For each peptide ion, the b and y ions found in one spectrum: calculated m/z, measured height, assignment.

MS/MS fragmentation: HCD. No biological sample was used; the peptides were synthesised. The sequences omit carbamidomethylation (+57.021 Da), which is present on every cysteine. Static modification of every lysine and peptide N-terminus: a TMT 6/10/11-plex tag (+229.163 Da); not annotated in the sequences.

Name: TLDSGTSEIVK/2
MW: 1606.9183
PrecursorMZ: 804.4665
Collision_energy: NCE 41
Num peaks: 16
331.218 669 b1+
376.276 859 y1+
444.302 280 b2+
475.344 430 y2+
559.329 999 b3+
588.428 220 y3+
646.361 190 b4+
703.382 160 b5+
717.471 70 y4+
804.430 240 b6+
891.462 210 b7+
962.572 40 y7+
1020.505 529 b8+
1049.604 110 y8+
1133.589 120 b9+
1164.631 30 y9+

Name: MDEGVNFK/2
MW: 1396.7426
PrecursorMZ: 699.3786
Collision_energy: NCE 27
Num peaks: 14
361.211 400 b1+
376.276 350 y1+
476.238 999 b2+
523.344 200 y2+
605.280 420 b3+
637.387 330 y3+
662.302 90 b4+
736.456 70 y4+
761.370 230 b5+
793.477 330 y5+
875.413 120 b6+
922.520 430 y6+
1022.481 80 b7+
1037.547 180 y7+

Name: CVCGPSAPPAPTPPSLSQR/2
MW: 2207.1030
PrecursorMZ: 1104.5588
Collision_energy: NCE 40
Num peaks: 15
175.119 370 y1+
390.201 999 b1+
489.269 470 b2+
649.300 340 b3+
706.321 330 b4+
784.431 539 y7+
890.406 639 b6+
961.443 539 b7+
982.532 310 y9+
1053.569 110 y10+
1150.621 250 y11+
1247.674 879 y12+
1502.796 120 y15+
1559.818 130 y16+
1719.848 90 y17+

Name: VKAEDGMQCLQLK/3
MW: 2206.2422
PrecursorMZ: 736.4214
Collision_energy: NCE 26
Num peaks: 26
329.239 51 b1+
343.752 26 b2++
376.276 487 y1+
443.792 128 b4++
445.770 26 y5++
489.360 461 y2+
501.305 999 b5++
509.799 51 y6++
529.816 51 b6++
595.336 256 b7++
617.418 487 y3+
659.365 538 b8++
730.502 179 y4+
739.381 538 b9++
795.923 435 b10++
859.952 563 b11++
890.533 282 y5+
916.494 230 b12++
940.013 51 y12++
1001.603 77 b5+
1018.592 102 y6+
1058.625 26 b6+
1189.665 102 b7+
1206.654 282 y8+
1317.724 51 b8+
1321.681 26 y9+

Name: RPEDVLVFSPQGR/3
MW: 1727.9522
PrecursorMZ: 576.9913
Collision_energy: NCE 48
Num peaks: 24
175.119 120 y1+
193.639 30 b1++
229.130 20 y4++
232.140 50 y2+
242.166 10 b2++
306.687 190 b3++
360.199 40 y3+
364.200 999 b4++
386.271 80 b1+
413.735 140 b5++
457.252 170 y4+
470.277 180 b6++
519.811 80 b7++
544.284 140 y5+
593.345 10 b8++
612.367 30 b3+
691.352 170 y6+
727.394 240 b4+
790.421 80 y7+
826.462 70 b5+
903.505 30 y8+
939.546 60 b6+
1002.573 30 y9+
1038.615 10 b7+

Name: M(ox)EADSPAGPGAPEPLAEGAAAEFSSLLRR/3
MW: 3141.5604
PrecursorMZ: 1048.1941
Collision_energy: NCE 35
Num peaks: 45
175.119 679 y1+
322.714 40 y5++
331.220 30 y2+
377.206 100 b1+
439.764 330 y7++
504.285 40 y8++
506.248 110 b2+
539.804 70 y9++
557.388 40 y4+
575.322 80 y10++
577.285 90 b3+
610.841 50 y11++
639.352 539 y12++
644.420 40 y5+
692.312 500 b4+
703.873 70 y13++
731.452 40 y6+
739.392 130 y14++
779.344 390 b5+
844.460 999 y16++
878.521 120 y7+
908.981 30 y17++
947.434 270 b7+
957.508 430 y18++
993.026 100 y19++
1004.456 400 b8+
1021.537 480 y20++
1070.063 300 y21++
1078.600 70 y9+
1098.574 190 y22++
1134.093 90 y23++
1149.637 90 y10+
1158.530 90 b10+
1182.619 470 y24++
1220.675 40 y11+
1226.135 829 y25++
1229.567 240 b11+
1277.696 210 y12+
1283.648 70 y26++
1319.167 80 y27++
1383.688 80 y28++
1406.739 100 y13+
1477.776 90 y14+
1687.913 180 y16+
1914.008 80 y18+

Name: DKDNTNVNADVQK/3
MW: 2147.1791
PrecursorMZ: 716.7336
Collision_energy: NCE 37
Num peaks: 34
345.197 100 b1+
351.731 20 b2++
376.276 350 y1+
409.245 609 b3++
452.258 20 y6++
466.266 150 b4++
504.334 350 y2+
516.790 140 b5++
573.811 999 b6++
603.403 370 y3+
609.338 280 y9++
623.346 300 b7++
666.359 60 y10++
680.367 430 b8++
715.886 140 b9++
718.430 320 y4+
773.399 480 b10++
789.467 240 y5+
817.482 70 b3+
822.933 60 b11++
886.963 50 b12++
902.502 60 y12++
903.510 360 y6+
931.525 50 b4+
1002.578 80 y7+
1032.573 20 b5+
1116.621 60 y8+
1146.615 110 b6+
1217.669 50 y9+
1245.684 40 b7+
1331.712 60 y10+
1359.727 30 b8+
1446.739 20 y11+
1545.791 40 b10+

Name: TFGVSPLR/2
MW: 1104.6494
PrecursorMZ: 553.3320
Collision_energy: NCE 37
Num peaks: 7
175.119 999 y1+
288.203 30 y2+
331.218 260 b1+
385.256 160 y3+
472.288 100 y4+
478.286 140 b2+
535.308 679 b3+

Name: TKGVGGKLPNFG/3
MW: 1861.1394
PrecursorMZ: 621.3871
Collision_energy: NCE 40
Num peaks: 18
223.108 295 y2+
331.218 295 b1+
337.151 179 y3+
344.742 256 b2++
373.252 589 b3++
422.786 551 b4++
434.203 794 y4+
451.297 128 b5++
658.437 999 b7++
714.979 397 b8++
745.497 154 b3+
766.472 167 y11++
820.527 192 b10++
901.587 128 b5+
958.609 218 b6+
961.567 115 y7+
1018.588 410 y8+
1174.678 231 y10+